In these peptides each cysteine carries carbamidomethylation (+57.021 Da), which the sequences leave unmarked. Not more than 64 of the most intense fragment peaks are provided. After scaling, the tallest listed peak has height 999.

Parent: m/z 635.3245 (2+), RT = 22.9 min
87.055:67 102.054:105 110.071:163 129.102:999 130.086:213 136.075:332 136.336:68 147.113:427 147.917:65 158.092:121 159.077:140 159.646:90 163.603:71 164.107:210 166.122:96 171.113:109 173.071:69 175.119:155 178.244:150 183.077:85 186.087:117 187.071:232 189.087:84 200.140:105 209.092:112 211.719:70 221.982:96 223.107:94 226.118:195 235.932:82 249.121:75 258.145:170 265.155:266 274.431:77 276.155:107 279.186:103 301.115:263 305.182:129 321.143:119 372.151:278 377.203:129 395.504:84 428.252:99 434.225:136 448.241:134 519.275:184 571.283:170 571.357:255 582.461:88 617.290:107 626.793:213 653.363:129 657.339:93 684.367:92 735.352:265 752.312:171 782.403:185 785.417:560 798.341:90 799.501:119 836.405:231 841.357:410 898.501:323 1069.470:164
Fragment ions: 147.113 y1; 305.182 y3; 434.225 y4; 571.283 y5; 684.367 y6; 785.417 y7; 898.501 y8; 187.071 b2; 301.115 b3; 372.151 b4; 129.102 y1-H2O; 130.086 y1-NH3; 159.077 a2; 87.055 imm. N; 102.054 imm. E; 110.071 imm. H
Likeliest peptide: GENAITLHEGTK
Probability correct: 99%
Calculated monoisotopic mass: 1268.6361 Da | Precursor error: -1.3 ppm | Intensity explained: 39% | Cleavages seen: 9 of 11 | Residues whose order the peaks leave open: G1-E2, G10-T11

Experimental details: Sample origin: Prevotella intermedia ATCC 25611 = DSM 20706. Digestion of the proteins employed trypsin. Acquisition was done on Orbitrap Fusion Lumos.